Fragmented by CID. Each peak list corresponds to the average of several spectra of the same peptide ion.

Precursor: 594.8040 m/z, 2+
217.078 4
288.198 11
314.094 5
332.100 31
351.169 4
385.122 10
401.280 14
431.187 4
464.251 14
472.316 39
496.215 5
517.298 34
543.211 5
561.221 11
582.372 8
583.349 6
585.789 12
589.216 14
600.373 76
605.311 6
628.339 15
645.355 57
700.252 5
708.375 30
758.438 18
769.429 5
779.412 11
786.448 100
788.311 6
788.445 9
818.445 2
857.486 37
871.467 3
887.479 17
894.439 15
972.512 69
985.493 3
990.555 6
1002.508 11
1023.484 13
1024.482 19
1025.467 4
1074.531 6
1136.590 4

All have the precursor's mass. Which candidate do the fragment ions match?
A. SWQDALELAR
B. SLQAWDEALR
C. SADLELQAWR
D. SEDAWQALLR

Select D (SEDAWQALLR).

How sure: 0.99
Explained peaks:
mz,ion
786.45,y6
600.37,y5
972.51,y8
472.32,y4
857.49,y7
332.10,b3
401.28,y3
589.22,b5
585.79,precursor-H2O^2
288.20,y2
561.22,a5
583.35,y5-NH3
788.31,b7
700.25,b6-NH3
314.09,b3-H2O
769.43,y6-NH3
217.08,b2